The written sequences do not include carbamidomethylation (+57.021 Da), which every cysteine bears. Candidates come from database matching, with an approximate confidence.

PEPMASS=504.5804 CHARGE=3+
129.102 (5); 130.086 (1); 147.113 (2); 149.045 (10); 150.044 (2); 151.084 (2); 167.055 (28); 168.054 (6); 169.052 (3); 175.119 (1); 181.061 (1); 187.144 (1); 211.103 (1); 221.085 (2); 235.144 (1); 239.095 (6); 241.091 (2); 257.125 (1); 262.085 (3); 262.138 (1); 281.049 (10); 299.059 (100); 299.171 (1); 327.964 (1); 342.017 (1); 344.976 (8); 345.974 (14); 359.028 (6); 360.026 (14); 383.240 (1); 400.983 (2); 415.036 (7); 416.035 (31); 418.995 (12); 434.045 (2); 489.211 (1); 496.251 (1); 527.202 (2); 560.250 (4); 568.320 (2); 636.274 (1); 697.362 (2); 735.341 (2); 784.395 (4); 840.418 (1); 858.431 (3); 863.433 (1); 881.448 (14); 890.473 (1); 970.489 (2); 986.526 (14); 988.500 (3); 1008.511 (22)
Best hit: NM[Oxidation]LNAAPSEGQHVK
Probability: 0.90
PTMs: oxidation on M2
Elemental formula: C62H102N20O22S
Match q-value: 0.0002
Taxon: Nitrososphaera viennensis
Order not fixed by the main ion series: N1-M2, L3-N4, G10-Q11, H12-V13
Ions assigned: 147.113 (y1); 383.240 (y3); 568.320 (y5); 697.362 (y6); 784.395 (y7); 881.448 (y8); 262.085 (b2); 489.211 (b4); 560.250 (b5); 129.102 (y1-H2O); 130.086 (y1-NH3); 863.433 (y8-H2O); 496.251 (b5-CH4SO)

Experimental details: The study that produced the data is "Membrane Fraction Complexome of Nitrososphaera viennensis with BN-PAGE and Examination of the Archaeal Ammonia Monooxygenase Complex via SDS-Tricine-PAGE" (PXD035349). Derived from Nitrososphaera viennensis EN76. The sample: strain: EN76; material: membrane fraction; medium: freshwater medium with ammonium chloride and pyruvate; setting: continuous bioreactor culture; extract: n-dodecyl-beta-D-maltoside solubilised membrane proteins, gel bands. The peptides come from proteins digested with trypsin. Instrument: Q Exactive HF. The software merged each recognised isotope cluster into one peak at charge 1.